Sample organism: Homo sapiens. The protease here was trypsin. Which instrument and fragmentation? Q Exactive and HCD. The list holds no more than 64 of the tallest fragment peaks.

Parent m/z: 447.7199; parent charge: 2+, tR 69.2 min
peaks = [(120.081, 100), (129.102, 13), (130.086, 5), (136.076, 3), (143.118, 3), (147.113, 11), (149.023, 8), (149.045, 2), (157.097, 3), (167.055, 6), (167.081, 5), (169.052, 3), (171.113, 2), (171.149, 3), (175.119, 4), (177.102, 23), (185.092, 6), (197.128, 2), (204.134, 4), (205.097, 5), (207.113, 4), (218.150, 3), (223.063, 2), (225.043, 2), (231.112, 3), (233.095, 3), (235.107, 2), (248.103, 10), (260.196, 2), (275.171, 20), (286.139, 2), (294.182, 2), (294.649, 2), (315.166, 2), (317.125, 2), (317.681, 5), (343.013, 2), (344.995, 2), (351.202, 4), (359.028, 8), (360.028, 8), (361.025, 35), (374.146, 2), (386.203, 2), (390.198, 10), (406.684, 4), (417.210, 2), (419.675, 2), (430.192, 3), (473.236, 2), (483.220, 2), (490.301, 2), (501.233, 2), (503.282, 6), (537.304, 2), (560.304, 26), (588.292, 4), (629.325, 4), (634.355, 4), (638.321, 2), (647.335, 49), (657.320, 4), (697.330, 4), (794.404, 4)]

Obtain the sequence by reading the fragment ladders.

Precursor record: m/z 447.7199 | charge 2+ | neutral mass 893.425 Da.

Stepping through the y ions from the C-terminus, beginning from water plus a proton (19.018):
y1 147.113: +128.095 = K
y2 218.150: +71.037 = A
y3 275.171: +57.021 = G
y4 390.198: +115.027 = D
y5 503.282: +113.084 = L/I
y6 560.304: +57.022 = G
y7 647.335: +87.031 = S
y8 794.404: +147.069 = F
Delta (MH+ - last y): 100.03 = G with the terminal +43.01

The match is the peptide (carb)-GFSGLDGAK. Its calculated mass is 893.424 Da. These steps cannot tell L from I.

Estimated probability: 85%
Annotated peaks: imm(F) = 120.081 | y1-H2O+ = 129.102 | y1-NH3+ = 130.086 | int. GL-CO = 143.118 | y1+ = 147.113 | int. GL = 171.113 | int. FS-CO = 207.113 | y2+ = 218.150 | int. FS = 235.107 | b2+ = 248.103 | y3+ = 275.171 | int. GLD = 286.139 | y7-H2O++ = 315.166 | b3-H2O+ = 317.125 | b4-H2O+ = 374.146 | y4+ = 390.198 | y5+ = 503.282 | y6+ = 560.304 | y7-H2O+ = 629.325 | y7+ = 647.335 | y8+ = 794.404